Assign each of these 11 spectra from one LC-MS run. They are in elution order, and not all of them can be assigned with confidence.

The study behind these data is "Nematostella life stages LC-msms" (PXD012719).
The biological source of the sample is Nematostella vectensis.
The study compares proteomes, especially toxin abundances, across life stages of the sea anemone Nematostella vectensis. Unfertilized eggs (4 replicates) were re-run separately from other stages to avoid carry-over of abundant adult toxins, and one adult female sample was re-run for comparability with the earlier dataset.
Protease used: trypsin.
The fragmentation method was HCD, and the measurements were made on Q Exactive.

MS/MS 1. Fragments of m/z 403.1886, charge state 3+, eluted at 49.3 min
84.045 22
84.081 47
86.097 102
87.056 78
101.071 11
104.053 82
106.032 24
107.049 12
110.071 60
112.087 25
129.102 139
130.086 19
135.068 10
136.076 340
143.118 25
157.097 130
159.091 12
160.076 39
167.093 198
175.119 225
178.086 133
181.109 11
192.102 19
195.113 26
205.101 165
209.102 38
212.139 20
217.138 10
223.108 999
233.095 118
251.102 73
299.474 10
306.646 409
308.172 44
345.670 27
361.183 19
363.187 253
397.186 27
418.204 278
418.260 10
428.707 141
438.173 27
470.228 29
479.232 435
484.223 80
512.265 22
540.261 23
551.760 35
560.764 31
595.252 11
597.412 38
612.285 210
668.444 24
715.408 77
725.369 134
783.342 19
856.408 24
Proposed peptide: SYTMLH[Carbamidomethyl]GADR
Assignment confidence: leaning, 75%
Next best: none in contention
Neutral mass: 1206.544 Da
Peak identities: 86.097 = imm L/I, 104.053 = imm M, 110.071 = imm H, 112.087 = imm R-NH3, 136.076 = imm Y, 175.119 = y1, 223.108 = a2, 233.095 = b2-H2O, 251.102 = b2, 306.646 = y5²⁺, 308.172 = internal-LH[Carbamidomethyl], 361.183 = y3, 363.187 = y6²⁺, 397.186 = precursor-H2O³⁺, 418.204 = y4, 428.707 = y7²⁺, 438.173 = internal-H[Carbamidomethyl]GAD, 470.228 = y8-H2O²⁺, 479.232 = y8²⁺, 540.261 = internal-TMLH[Carbamidomethyl], 551.760 = y9-H2O²⁺, 560.764 = y9²⁺, 595.252 = y5-NH3, 612.285 = y5, 725.369 = y6, 856.408 = y7

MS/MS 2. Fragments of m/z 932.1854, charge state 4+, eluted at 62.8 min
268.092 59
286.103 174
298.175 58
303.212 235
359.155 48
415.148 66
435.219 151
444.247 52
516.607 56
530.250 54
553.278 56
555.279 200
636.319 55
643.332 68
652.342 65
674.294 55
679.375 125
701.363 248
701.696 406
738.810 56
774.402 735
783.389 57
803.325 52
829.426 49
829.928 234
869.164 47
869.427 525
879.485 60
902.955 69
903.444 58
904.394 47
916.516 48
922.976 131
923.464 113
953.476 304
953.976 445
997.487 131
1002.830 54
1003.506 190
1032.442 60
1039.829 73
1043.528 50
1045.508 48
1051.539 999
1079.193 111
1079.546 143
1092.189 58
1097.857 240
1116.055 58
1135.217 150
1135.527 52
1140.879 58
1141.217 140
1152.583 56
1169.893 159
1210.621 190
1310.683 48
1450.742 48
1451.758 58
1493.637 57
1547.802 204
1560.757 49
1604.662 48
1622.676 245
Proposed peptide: DTSEGTQTETKDEAEPVTEQPPKEVQPELHSMR as its M+2 isotope
Assignment confidence: fairly confident, 85%
Next best: none in contention
Calculated mass: 3722.7217 Da
Share of listed intensity explained: 74%
Protein match: Enoyl reductase (ER) domain-containing protein (NEMVEDRAFT_v1g86996, A7RMP3)
Location: 8-40
Neutral mass: 3724.712 Da (M+2 peak)
Peak identities: 286.103 = b3-H2O, 298.175 = internal-PVT, 359.155 = internal-QTE, 415.148 = b4-H2O, 435.219 = y7²⁺, 516.607 = y13³⁺, 530.250 = y4, 555.279 = internal-PVTEQ, 643.332 = y5, 679.375 = internal-PPKEVQ, 701.363 = y18³⁺, 701.696 = y18³⁺ isotope, 738.810 = b14-NH3²⁺, 774.402 = y13²⁺, 803.325 = b15-NH3²⁺, 829.426 = y14-H2O²⁺, 829.928 = y14-NH3²⁺, 869.427 = y7, 902.955 = y15²⁺, 953.476 = y16²⁺, 953.976 = y16²⁺ isotope, 997.487 = y8, 1051.539 = y18²⁺, 1079.546 = y9-NH3, 1097.857 = y29³⁺, 1116.055 = y19²⁺, 1140.879 = y30³⁺, 1141.217 = y30³⁺ isotope, 1169.893 = y31³⁺, 1450.742 = y12, 1493.637 = b14, 1547.802 = y13, 1604.662 = b15-H2O, 1622.676 = b15

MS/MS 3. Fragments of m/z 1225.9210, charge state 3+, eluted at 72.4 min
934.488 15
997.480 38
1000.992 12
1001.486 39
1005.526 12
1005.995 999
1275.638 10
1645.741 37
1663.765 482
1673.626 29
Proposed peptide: unassigned
Neutral mass: 3674.741 Da

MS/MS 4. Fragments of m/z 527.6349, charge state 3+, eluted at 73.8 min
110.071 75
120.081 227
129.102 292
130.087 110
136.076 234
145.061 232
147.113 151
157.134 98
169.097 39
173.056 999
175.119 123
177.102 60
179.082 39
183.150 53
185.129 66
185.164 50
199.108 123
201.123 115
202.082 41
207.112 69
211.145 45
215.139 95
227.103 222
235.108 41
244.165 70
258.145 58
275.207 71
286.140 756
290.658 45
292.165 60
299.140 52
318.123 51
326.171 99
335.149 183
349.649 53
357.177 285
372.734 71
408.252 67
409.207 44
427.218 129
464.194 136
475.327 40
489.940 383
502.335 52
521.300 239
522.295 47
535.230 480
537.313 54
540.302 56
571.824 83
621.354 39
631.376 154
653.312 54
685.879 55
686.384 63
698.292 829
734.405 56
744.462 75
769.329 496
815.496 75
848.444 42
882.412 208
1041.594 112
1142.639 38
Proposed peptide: LPEVTPEALEQVKK
Assignment confidence: confident, 99%
Next best: none in contention
Calculated mass: 1579.8821 Da
Precursor mass error: +0.5 ppm
Share of listed intensity explained: 25%
Protein match: PurE domain-containing protein (NEMVEDRAFT_v1g142804, A7T273)
Location: 232-245
Neutral mass: 1579.883 Da
Peak identities: 129.102 = y1-H2O, 130.087 = y1-NH3, 147.113 = y1, 183.150 = a2, 211.145 = b2, 275.207 = y2, 372.734 = y6²⁺, 408.252 = y7²⁺, 489.940 = y13³⁺, 502.335 = y4, 521.300 = y9²⁺, 522.295 = b5-H2O, 540.302 = b5, 571.824 = y10²⁺, 621.354 = y11²⁺, 631.376 = y5, 685.879 = y12²⁺, 686.384 = y12²⁺ isotope, 734.405 = y13²⁺, 744.462 = y6, 815.496 = y7, 1041.594 = y9, 1142.639 = y10

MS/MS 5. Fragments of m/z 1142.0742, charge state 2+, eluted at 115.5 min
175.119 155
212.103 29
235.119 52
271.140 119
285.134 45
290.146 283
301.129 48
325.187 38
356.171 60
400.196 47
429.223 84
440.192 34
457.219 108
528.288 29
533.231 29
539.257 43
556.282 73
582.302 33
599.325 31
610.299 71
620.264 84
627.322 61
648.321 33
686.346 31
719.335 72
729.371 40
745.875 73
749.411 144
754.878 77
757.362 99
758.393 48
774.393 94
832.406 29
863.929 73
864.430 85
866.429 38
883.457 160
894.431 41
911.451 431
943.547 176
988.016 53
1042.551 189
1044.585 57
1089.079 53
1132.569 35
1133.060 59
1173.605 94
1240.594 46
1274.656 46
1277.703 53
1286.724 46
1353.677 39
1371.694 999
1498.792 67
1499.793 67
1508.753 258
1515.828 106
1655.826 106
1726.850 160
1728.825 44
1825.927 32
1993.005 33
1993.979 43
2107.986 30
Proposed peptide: GVNWVAFHPTMPLIVSGADDR as its M+1 isotope
Assignment confidence: confident, 99%
Next best: none in contention
Calculated mass: 2281.1314 Da
Share of listed intensity explained: 78%
Protein match: Coatomer subunit alpha (NEMVEDRAFT_v1g187173, A7S9A4)
Location: 209-229
Neutral mass: 2282.134 Da (M+1 peak)
Peak identities: 175.119 = y1, 235.119 = internal-HP, 271.140 = b3, 285.134 = internal-FH, 290.146 = y2, 301.129 = internal-NW, 356.171 = internal-AFH, 400.196 = internal-VNW, 429.223 = a4, 440.192 = b4-NH3, 457.219 = b4, 533.231 = y5, 539.257 = b5-NH3, 556.282 = b5, 599.325 = a6, 610.299 = b6-NH3, 620.264 = y6, 627.322 = b6, 686.346 = y13²⁺, 719.335 = y7, 745.875 = y14-H2O²⁺, 754.878 = y14²⁺, 757.362 = b7-NH3, 774.393 = b7, 863.929 = y16²⁺, 864.430 = y16²⁺ isotope, 883.457 = a8, 894.431 = b8-NH3, 911.451 = b8, 1042.551 = y10, 1132.569 = precursor-H2O²⁺, 1133.060 = precursor-NH3²⁺, 1240.594 = b11, 1353.677 = y13-H2O, 1371.694 = y13, 1508.753 = y14, 1655.826 = y15, 1726.850 = y16, 1825.927 = y17, 1993.005 = b19, 1993.979 = y18-H2O

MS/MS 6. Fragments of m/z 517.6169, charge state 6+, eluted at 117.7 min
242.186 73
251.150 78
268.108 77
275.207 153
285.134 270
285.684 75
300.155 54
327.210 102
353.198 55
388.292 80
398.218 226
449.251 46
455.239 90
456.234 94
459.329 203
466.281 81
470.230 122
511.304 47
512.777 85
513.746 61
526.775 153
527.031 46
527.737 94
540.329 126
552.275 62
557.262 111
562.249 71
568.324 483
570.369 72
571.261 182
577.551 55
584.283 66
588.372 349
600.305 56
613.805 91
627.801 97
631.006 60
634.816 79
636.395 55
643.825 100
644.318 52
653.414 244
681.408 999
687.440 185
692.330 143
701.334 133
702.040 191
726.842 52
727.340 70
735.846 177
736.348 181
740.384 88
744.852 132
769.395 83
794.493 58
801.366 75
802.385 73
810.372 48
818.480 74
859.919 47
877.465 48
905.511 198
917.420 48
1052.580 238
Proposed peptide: FHLLGLISDGGVHSHINHLFSMVEALKK as its M+1 isotope
Assignment confidence: confident, 98%
Next best: none in contention
Calculated mass: 3098.6488 Da
Share of listed intensity explained: 57%
Protein match: 2,3-bisphosphoglycerate-independent phosphoglycerate mutase (NEMVEDRAFT_v1g183697, A7RZB7)
Location: 115-142
Neutral mass: 3099.658 Da (M+1 peak)
Peak identities: 242.186 = internal-LK, 251.150 = internal-HL, 275.207 = y2, 285.134 = b2, 285.684 = y5-H2O²⁺, 300.155 = internal-VEA, 388.292 = y3, 398.218 = b3, 459.329 = y4, 511.304 = b4, 540.329 = a5, 568.324 = b5, 588.372 = y5, 631.006 = y16³⁺, 653.414 = a6, 681.408 = b6, 687.440 = y6, 702.040 = y19³⁺, 740.384 = y20³⁺, 769.395 = y21³⁺, 794.493 = b7, 818.480 = y7, 905.511 = y8, 1052.580 = y9

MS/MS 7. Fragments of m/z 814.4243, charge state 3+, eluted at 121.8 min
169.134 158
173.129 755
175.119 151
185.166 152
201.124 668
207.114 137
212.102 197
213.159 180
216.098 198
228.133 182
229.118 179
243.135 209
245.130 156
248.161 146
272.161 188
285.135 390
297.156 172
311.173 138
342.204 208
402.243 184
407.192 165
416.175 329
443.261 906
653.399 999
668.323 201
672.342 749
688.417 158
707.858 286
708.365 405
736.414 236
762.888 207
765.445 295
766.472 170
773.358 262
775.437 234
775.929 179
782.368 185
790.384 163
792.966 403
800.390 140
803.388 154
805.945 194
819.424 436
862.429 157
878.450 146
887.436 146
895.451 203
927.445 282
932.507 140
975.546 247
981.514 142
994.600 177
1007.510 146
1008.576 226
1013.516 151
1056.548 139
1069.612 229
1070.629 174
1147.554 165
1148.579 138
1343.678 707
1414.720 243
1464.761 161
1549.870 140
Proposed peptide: QSLENLDIIAPVFNLHQMETK as its M+1 isotope
Assignment confidence: fairly confident, 90%
Next best: none in contention
Calculated mass: 2439.2468 Da
Share of listed intensity explained: 27%
Protein match: Large ribosomal subunit protein mL37 (NEMVEDRAFT_v1g237130, A7SD45)
Location: 187-207
Neutral mass: 2440.251 Da (M+1 peak)
Peak identities: 216.098 = b2, 248.161 = y2, 311.173 = b3-H2O, 342.204 = internal-LDI, 668.323 = b6-NH3, 672.342 = y11²⁺, 707.858 = y12²⁺, 708.365 = y12²⁺ isotope, 773.358 = y6, 782.368 = b7-H2O, 800.390 = b7, 878.450 = y15²⁺, 895.451 = b8-H2O, 1056.548 = y18²⁺, 1147.554 = y9, 1343.678 = y11, 1414.720 = y12

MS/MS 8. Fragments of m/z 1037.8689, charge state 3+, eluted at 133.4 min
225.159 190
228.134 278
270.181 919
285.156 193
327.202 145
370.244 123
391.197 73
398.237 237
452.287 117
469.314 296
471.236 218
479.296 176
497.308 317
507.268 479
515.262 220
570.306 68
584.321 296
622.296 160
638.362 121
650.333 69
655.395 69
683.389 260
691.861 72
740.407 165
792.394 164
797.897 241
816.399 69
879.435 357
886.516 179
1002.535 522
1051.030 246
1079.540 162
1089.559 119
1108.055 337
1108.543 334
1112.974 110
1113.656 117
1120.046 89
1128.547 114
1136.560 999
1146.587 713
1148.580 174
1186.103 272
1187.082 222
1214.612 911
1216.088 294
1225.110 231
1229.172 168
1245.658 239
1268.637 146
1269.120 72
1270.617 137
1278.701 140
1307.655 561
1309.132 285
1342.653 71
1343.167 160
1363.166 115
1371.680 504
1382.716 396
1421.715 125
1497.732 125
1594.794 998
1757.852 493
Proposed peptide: GVLVGAWGVGGGPFVYPDHVGSPLGLDFQGR as its M+1 isotope
Assignment confidence: confident, 99%
Next best: none in contention
Calculated mass: 3109.5774 Da
Share of listed intensity explained: 70%
Protein match: DOMON domain-containing protein (NEMVEDRAFT_v1g79900, A7RFN8)
Location: 278-308
Neutral mass: 3110.585 Da (M+1 peak)
Peak identities: 228.134 = internal-VGA, 270.181 = b3, 469.314 = a6, 479.296 = b6-H2O, 497.308 = b6, 507.268 = y4, 622.296 = y5, 655.395 = a7, 683.389 = b7, 691.861 = y13²⁺, 740.407 = b8, 792.394 = y7, 797.897 = y15²⁺, 879.435 = y16²⁺, 1002.535 = y9, 1051.030 = y19²⁺, 1079.540 = y20²⁺, 1089.559 = y10, 1108.055 = y21²⁺, 1136.560 = y22²⁺, 1146.587 = y11, 1186.103 = y23²⁺, 1214.612 = y24²⁺, 1245.658 = y12, 1307.655 = y25²⁺, 1343.167 = y26²⁺, 1363.166 = y27-NH3²⁺, 1371.680 = y27²⁺, 1382.716 = y13, 1497.732 = y14, 1594.794 = y15, 1757.852 = y16

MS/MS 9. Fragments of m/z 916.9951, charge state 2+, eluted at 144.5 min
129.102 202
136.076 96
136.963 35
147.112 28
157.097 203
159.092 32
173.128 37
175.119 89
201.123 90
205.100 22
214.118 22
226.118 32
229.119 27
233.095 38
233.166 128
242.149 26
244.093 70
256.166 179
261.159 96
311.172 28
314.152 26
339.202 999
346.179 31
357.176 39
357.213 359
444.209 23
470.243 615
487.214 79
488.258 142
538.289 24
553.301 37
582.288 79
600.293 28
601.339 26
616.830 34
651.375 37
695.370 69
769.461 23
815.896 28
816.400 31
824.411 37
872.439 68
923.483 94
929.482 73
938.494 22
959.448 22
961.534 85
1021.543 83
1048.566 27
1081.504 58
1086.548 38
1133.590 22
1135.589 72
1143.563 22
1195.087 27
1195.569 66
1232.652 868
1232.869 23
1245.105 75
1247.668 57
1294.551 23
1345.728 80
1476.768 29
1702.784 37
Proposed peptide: [Carbamyl]-IVTMLPSSPNVIEVYK
Assignment confidence: fairly confident, 90%
Next best: none in contention
Calculated mass: 1831.9754 Da
Precursor mass error: +0.1 ppm
Share of listed intensity explained: 73%
Protein match: 3-hydroxyisobutyrate dehydrogenase (NEMVEDRAFT_v1g178116, A7RHX8)
Location: 92-107
Neutral mass: 1831.976 Da
Peak identities: 129.102 = a1, 136.076 = imm Y, 147.112 = y1, 157.097 = b1, 173.128 = internal-VT-CO, 201.123 = internal-VT, 205.100 = internal-TM-CO, 214.118 = internal-NV, 229.119 = internal-EV, 233.095 = internal-TM, 256.166 = b2, 311.172 = internal-PNV, 339.202 = b3-H2O, 346.179 = internal-TML, 357.213 = b3, 470.243 = b4-H2O, 488.258 = b4, 538.289 = y4, 553.301 = internal-PNVIE, 582.288 = internal-PSSPNV, 601.339 = b5, 616.830 = y11²⁺, 651.375 = y5, 961.534 = y8, 1048.566 = y9, 1135.589 = y10, 1232.652 = y11, 1345.728 = y12, 1476.768 = y13

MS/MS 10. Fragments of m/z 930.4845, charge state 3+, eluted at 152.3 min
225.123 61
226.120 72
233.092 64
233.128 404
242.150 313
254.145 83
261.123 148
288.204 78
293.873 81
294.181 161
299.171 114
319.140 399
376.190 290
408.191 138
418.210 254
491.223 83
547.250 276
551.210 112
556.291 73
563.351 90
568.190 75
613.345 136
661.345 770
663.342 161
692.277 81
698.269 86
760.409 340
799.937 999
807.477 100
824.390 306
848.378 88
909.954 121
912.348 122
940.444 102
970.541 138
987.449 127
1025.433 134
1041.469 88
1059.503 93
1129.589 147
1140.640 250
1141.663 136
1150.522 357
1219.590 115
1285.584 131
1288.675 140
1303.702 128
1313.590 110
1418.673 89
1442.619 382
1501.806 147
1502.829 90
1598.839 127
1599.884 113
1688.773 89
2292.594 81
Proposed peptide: IQAGQNSLYNTPPTYGIYIMGLVFK as its M+1 isotope
Assignment confidence: fairly confident, 85%
Next best: none in contention
Calculated mass: 2787.4306 Da
Share of listed intensity explained: 27%
Protein match: phosphoserine transaminase (NEMVEDRAFT_v1g206542, A7S471)
Location: 229-253
Neutral mass: 2788.432 Da (M+1 peak)
Peak identities: 225.123 = b2-NH3, 242.150 = b2, 294.181 = y2, 408.191 = internal-YIM, 563.351 = y5, 799.937 = y14²⁺, 807.477 = y7, 970.541 = y8, 1140.640 = y10, 1303.702 = y11, 1501.806 = y13, 1598.839 = y14, 1688.773 = b16-NH3

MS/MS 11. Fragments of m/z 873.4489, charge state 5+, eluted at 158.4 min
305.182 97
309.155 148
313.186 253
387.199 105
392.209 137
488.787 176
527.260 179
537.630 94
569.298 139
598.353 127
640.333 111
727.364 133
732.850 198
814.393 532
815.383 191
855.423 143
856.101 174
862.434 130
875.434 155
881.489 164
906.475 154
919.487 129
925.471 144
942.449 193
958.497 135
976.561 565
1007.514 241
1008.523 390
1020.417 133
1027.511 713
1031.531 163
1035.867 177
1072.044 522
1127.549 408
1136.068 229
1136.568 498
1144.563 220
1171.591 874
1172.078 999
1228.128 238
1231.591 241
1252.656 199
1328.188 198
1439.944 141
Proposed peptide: VILQGSGDQEPQTELIAQLAQEFYNSHLFEPLLNNLHR as its M+1 isotope
Assignment confidence: tentative, 55%
Next best: none in contention
Neutral mass: 4362.208 Da (M+1 peak)
Peak identities: 313.186 = internal-IAQ, 488.787 = y8²⁺, 527.260 = internal-HLFE, 598.353 = b6, 925.471 = y15-NH3²⁺, 976.561 = y8, 1007.514 = y16²⁺, 1027.511 = b10, 1072.044 = y17²⁺, 1127.549 = y18-NH3²⁺, 1136.068 = y18²⁺, 1136.568 = y18²⁺ isotope, 1171.591 = y19²⁺, 1228.128 = y20²⁺, 1252.656 = y10